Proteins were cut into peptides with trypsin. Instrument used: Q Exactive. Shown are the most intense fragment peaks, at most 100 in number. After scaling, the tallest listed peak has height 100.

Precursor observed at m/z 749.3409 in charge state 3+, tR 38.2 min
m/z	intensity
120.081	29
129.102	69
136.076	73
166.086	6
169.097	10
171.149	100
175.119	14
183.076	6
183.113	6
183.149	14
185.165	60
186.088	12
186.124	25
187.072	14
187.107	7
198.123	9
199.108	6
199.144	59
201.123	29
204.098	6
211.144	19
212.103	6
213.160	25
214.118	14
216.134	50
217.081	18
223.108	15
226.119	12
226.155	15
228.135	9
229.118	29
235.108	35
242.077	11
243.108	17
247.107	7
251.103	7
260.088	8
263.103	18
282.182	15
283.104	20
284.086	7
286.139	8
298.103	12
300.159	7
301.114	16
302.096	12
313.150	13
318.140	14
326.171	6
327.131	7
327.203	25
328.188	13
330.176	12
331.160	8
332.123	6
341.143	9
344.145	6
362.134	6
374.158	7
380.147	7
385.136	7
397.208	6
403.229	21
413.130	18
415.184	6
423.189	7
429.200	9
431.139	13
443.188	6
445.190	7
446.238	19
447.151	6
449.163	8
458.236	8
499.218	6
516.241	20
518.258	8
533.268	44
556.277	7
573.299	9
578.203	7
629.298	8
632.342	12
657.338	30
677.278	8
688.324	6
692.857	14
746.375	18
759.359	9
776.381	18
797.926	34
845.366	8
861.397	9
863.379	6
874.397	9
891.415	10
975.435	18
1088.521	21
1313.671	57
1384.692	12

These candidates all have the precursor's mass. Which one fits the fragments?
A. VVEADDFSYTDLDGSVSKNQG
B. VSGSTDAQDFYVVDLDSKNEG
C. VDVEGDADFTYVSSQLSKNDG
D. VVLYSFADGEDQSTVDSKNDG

Best fit: A

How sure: 0.99
Ions assigned: 120.081 (immonium F) | 136.076 (immonium Y) | 171.149 (a2) | 186.088 (y2-H2O) | 187.072 (y2-NH3) | 199.144 (b2) | 204.098 (y2) | 242.077 (DGS-H2O internal) | 260.088 (DGS internal) | 286.139 (LDG internal) | 301.114 (y3-NH3) | 302.096 (ADD internal) | 318.140 (y3) | 328.188 (b3) | 330.176 (SKN internal) | 331.160 (GSVS internal) | 344.145 (DLD internal) | 362.134 (YTD-H2O internal) | 380.147 (YTD internal) | 415.184 (VEAD internal) | 431.139 (EADD internal) | 445.190 (TDLD internal) | 446.238 (y4) | 458.236 (SKNQ internal) | 499.218 (FSYT internal) | 516.241 (y5-NH3) | 533.268 (y5) | 632.342 (y6) | 759.359 (y8-NH3) | 776.381 (y8) | 845.366 (b8-H2O) | 863.379 (b8) | 874.397 (y9-NH3) | 891.415 (y9)